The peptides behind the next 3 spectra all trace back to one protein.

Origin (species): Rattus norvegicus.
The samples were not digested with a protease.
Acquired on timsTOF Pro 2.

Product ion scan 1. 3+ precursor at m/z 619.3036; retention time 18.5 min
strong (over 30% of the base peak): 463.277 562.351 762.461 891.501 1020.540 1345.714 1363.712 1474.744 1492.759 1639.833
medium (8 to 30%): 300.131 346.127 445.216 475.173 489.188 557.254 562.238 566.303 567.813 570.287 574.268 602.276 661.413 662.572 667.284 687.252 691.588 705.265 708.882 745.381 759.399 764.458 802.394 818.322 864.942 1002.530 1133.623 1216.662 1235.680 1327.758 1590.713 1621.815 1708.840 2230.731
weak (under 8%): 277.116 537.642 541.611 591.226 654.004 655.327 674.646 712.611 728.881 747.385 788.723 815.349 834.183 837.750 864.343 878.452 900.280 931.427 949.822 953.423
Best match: ESFEETLEETVVSTKK, probability 99%
Peaks accounted for: 463.277 (y4), 562.351 (y5), 661.413 (y6), 762.461 (y7), 891.501 (y8), 1020.540 (y9), 1133.623 (y10), 1363.712 (y12), 1492.759 (y13), 1639.833 (y14), 1002.530 (y9-H2O), 1216.662 (y11-H2O), 1345.714 (y12-H2O), 1474.744 (y13-H2O), 1621.815 (y14-H2O), 1708.840 (y15-H2O), 475.173 (b4-H2O), 705.265 (b6-H2O), 277.116 (FE internal)

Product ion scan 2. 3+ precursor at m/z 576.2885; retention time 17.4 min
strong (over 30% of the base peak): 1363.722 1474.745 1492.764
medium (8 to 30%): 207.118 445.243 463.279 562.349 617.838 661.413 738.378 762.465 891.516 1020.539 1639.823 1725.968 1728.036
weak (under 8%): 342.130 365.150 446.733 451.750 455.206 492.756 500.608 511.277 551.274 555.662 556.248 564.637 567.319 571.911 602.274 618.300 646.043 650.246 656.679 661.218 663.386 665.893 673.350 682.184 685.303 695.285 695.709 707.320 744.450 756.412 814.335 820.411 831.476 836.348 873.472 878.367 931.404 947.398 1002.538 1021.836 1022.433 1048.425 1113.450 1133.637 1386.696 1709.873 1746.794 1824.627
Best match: SFEETLEETVVSTKK, probability 99%
Peaks accounted for: 463.279 (y4), 562.349 (y5), 661.413 (y6), 762.465 (y7), 891.516 (y8), 1020.539 (y9), 1133.637 (y10), 567.319 (y10++), 617.838 (y11++), 1363.722 (y12), 1492.764 (y13), 1639.823 (y14), 820.411 (y14++), 707.320 (b6), 836.348 (b7), 744.450 (y7-H2O), 873.472 (y8-H2O), 1002.538 (y9-H2O), 673.350 (y12-H2O++), 1474.745 (y13-H2O), 738.378 (y13-NH3++), 947.398 (b8-H2O), 1048.425 (b9-H2O), 207.118 (a2)

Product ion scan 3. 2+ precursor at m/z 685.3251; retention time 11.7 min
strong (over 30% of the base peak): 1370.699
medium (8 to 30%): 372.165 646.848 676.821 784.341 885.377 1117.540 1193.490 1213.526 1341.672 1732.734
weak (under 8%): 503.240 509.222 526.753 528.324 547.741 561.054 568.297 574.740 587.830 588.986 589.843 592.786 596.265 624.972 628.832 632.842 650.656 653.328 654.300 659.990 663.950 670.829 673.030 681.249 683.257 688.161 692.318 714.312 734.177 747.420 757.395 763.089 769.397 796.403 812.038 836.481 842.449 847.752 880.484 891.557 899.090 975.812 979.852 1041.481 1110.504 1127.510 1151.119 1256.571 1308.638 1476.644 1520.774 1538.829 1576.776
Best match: IEEITTSSSQKM(ox), probability 99%
Peaks accounted for: 509.222 (y4), 596.265 (y5), 784.341 (y7), 885.377 (y8), 1127.510 (y10), 1256.571 (y11), 372.165 (b3), 1110.504 (y10-NH3), 568.297 (b5-H2O), 653.328 (prec-CH4SO++), 676.821 (prec-NH3++)

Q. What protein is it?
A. Alpha-internexin (Ina, P23565).

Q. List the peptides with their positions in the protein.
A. ESFEETLEETVVSTKK (473-488), SFEETLEETVVSTKK (474-488), IEEITTSSSQKM (494-505).

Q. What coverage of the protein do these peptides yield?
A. The coverage comes to 28 of 505 residues, or 6%.